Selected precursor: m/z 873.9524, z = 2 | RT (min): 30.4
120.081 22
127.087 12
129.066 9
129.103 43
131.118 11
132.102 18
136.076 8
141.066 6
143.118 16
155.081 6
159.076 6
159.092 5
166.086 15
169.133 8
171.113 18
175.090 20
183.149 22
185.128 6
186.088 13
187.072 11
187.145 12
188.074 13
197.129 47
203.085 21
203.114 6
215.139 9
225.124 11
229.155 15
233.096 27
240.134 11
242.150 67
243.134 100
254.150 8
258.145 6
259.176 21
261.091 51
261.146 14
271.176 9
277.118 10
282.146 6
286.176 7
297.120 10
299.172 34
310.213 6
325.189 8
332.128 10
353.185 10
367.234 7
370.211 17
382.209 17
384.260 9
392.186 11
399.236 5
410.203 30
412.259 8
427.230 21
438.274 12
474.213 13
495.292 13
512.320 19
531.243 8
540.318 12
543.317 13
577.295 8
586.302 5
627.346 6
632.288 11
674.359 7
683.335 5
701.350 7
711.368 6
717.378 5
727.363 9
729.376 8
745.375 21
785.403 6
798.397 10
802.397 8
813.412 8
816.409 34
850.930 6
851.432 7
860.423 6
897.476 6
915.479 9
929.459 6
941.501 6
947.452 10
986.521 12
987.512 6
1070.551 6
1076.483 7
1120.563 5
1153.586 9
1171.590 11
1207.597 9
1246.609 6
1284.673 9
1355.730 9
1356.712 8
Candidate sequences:
1) AGLQGISGEKETLAMEL, 99%
Modifications: none; Calculated mass: 1745.8870 Da; Precursor error: +1.9 ppm; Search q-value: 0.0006; Protein: Putative Outer membrane protein, OmpA/MotB family (NITMOv2_0198, A0A0K2G6R5); Location: 218-234; Protein's organism: Nitrospira moscoviensis; Stretches of unproven order: A1-G2, G8-E9
Explained peaks:
129.066  b2
132.102  y1
240.134  int(GIS-H2O)
242.150  b3
243.134  y2-H2O
258.145  int(GIS)
261.146  y2
286.176  int(TLA)
299.172  int(GLQ)
332.128  int(AME)
353.185  b4-NH3
370.211  b4
392.186  y3
399.236  a5
410.203  b5-NH3
412.259  int(LQGI)
427.230  b5
512.320  a6
540.318  b6
577.295  b12-H2O^2
586.302  b12^2
627.346  b7
813.412  b9
941.501  b10
1070.551  b11
1120.563  y10
1153.586  b12-H2O
1171.590  b12
1207.597  y11
1284.673  b13
1355.730  b14

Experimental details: Sample: Nitrospira moscoviensis. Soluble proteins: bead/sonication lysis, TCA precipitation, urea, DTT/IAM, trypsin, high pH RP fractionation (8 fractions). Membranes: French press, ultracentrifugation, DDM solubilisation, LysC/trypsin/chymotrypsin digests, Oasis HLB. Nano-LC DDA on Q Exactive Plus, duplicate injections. Recorded for this sample: strain: M-1; genome: NZ_CP011801.1; material: cells; medium: NOB mineral salts medium with nitrite; setting: membrane bioreactor, steady state; extract: membrane protein fraction (DDM solubilised). Digested with chymotrypsin.